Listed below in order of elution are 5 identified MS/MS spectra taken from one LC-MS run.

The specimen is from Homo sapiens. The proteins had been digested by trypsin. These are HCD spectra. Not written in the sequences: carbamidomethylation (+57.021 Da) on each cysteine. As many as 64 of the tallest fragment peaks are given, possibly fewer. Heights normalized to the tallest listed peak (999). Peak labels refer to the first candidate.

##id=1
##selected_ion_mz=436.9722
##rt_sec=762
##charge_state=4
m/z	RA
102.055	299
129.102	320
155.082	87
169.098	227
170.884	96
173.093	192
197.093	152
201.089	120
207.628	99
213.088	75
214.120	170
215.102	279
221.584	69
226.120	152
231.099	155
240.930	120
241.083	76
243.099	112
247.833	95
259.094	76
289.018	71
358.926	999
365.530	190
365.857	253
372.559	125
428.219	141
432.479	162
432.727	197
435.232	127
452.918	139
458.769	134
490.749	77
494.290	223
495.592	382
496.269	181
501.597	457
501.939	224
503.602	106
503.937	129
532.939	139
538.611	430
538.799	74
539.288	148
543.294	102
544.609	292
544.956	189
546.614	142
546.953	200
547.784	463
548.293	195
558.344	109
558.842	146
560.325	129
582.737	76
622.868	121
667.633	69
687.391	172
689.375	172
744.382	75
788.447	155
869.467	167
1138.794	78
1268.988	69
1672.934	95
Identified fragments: {"y4": 560.33, "y5": 689.38, "y6": 788.45, "y7 2+": 458.77, "y8 2+": 494.29, "y9 2+": 558.34, "y9 3+": 372.56, "y10 2+": 622.87, "y11 2+": 687.39, "y12 3+": 501.60, "y13 3+": 544.61, "b2": 243.10, "y3-NH3 2+": 207.63, "y4-NH3": 543.29, "a2": 215.10, "precursor-H2O 4+": 432.48, "precursor-NH3 4+": 432.73, "imm(E)": 102.06, "y9 2+ isotope": 558.84}
Rank 1: (+42.01)-AEEEEKAKVEEQKR (prob. 90%)
Mass error: -2.4 ppm | Measured neutral mass: 1743.860 Da

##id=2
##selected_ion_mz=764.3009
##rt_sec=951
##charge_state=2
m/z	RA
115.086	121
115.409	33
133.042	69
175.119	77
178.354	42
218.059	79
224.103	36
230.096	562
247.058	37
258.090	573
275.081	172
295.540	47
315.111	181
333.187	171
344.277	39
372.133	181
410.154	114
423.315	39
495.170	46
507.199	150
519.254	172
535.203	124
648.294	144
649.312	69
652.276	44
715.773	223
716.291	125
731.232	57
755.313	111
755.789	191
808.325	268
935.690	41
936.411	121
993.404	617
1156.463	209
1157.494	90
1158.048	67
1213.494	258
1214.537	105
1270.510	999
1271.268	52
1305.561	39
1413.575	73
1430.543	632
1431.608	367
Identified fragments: {"y1": 175.12, "y3": 333.19, "y5": 519.25, "y6": 648.29, "y7": 808.33, "y9": 993.40, "y10": 1156.46, "y11": 1213.49, "y12": 1270.51, "y13": 1430.54, "y13 2+": 715.77, "b2": 258.09, "b3": 315.11, "b4": 372.13, "a2": 230.10, "precursor-NH3 2+": 755.79, "internal CG": 218.06, "internal CGG": 275.08, "imm(C(cam))": 133.04}
Rank 1: PCGGYGQCEGEGTR (prob. 99%)
Mass error: -0.4 ppm | Measured neutral mass: 1526.587 Da

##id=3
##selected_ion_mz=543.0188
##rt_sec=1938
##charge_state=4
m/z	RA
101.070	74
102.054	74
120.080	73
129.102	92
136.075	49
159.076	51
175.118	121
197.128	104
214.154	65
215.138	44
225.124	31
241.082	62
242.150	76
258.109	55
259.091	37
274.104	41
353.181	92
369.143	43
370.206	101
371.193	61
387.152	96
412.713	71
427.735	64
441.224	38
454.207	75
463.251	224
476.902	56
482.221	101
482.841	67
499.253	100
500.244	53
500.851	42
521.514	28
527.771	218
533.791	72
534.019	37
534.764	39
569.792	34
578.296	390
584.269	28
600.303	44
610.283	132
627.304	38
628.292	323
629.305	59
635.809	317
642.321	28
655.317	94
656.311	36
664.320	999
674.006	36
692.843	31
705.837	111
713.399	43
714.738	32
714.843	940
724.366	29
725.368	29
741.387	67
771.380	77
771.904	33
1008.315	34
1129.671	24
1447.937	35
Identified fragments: {"y1": 175.12, "y3": 441.22, "y6 2+": 371.19, "y7 2+": 427.74, "y8 2+": 463.25, "y9 2+": 527.77, "y10 2+": 578.30, "y11 2+": 635.81, "y12 2+": 664.32, "y13 2+": 714.84, "y13 3+": 476.90, "y14 2+": 771.38, "b2": 242.15, "b3": 370.21, "b4": 499.25, "b5": 628.29, "b6": 741.39, "y10-NH3 2+": 569.79, "y11-NH3 2+": 627.30, "y12-H2O 2+": 655.32, "y13-H2O 2+": 705.84, "b2-NH3": 225.12, "b3-NH3": 353.18, "b4-NH3": 482.22, "b5-H2O": 610.28, "a1": 101.07, "a2": 214.15, "internal TG": 159.08, "internal IT-H2O": 197.13, "internal IT": 215.14, "internal EE-H2O": 241.08, "internal QE": 258.11, "internal EE": 259.09, "internal TGN(+0.98)": 274.10, "internal QEE": 387.15, "imm(E)": 102.05}
Rank 1: QIQEEITGN(+0.98)TEALSGRHER (prob. 99%)
Mass error: +0.1 ppm | Measured neutral mass: 2168.046 Da

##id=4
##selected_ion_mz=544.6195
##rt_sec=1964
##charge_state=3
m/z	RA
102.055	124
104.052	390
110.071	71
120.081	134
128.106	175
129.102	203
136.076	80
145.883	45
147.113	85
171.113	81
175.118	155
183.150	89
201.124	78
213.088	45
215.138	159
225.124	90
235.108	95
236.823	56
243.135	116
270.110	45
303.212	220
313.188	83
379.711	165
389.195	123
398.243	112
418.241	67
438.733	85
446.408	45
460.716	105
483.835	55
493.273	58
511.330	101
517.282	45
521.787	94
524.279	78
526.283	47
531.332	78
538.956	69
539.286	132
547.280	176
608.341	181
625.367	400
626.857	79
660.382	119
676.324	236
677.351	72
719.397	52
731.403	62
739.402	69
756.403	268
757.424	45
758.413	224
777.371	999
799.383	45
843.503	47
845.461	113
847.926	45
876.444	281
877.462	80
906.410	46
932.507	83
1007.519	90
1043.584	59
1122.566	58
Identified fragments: {"y1": 175.12, "y2": 303.21, "y3": 418.24, "y4": 547.28, "y5": 676.32, "y6": 777.37, "y6 2+": 389.20, "y7": 876.44, "y7 2+": 438.73, "b1": 171.11, "b4": 398.24, "b5": 511.33, "b6": 625.37, "b6 2+": 313.19, "b7": 756.40, "b6-NH3": 608.34, "internal VT": 201.12, "imm(E)": 102.06, "imm(M)": 104.05}
Rank 1: (+42.01)-KGVAINMVTEEDKR (prob. 99%)
Mass error: +1.1 ppm | Measured neutral mass: 1630.837 Da

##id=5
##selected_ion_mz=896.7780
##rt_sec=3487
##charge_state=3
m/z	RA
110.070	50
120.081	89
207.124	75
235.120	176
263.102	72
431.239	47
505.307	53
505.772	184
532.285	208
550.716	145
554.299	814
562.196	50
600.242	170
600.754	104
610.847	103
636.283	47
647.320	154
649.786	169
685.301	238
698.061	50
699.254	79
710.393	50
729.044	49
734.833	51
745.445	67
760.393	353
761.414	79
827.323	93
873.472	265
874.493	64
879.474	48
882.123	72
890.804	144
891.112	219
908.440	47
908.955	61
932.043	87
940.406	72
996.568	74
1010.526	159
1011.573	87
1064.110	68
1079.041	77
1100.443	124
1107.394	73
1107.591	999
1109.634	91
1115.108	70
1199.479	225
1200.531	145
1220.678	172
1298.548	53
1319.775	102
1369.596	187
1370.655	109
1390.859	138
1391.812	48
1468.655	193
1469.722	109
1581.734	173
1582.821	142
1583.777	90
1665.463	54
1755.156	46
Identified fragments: {"y5": 431.24, "y6": 532.29, "y7": 647.32, "y8": 760.39, "y9": 873.47, "y10": 1010.53, "y10 2+": 505.77, "y11": 1107.59, "y11 2+": 554.30, "y12": 1220.68, "y12 2+": 610.85, "b5": 699.25, "b8 2+": 550.72, "b9": 1199.48, "b9 2+": 600.24, "b10": 1298.55, "b10 2+": 649.79, "b11": 1369.60, "b11 2+": 685.30, "b12": 1468.66, "b12 2+": 734.83, "b13": 1581.73, "b15 2+": 908.44, "b18 2+": 1079.04, "precursor-NH3 3+": 891.11, "internal PH-CO": 207.12, "internal PH": 235.12, "imm(H)": 110.07}
Rank 1: (+42.01)-TCEEHQLCVVAVLPHILDTGAAGR (prob. 99%)
Mass error: -1.4 ppm | Measured neutral mass: 2687.312 Da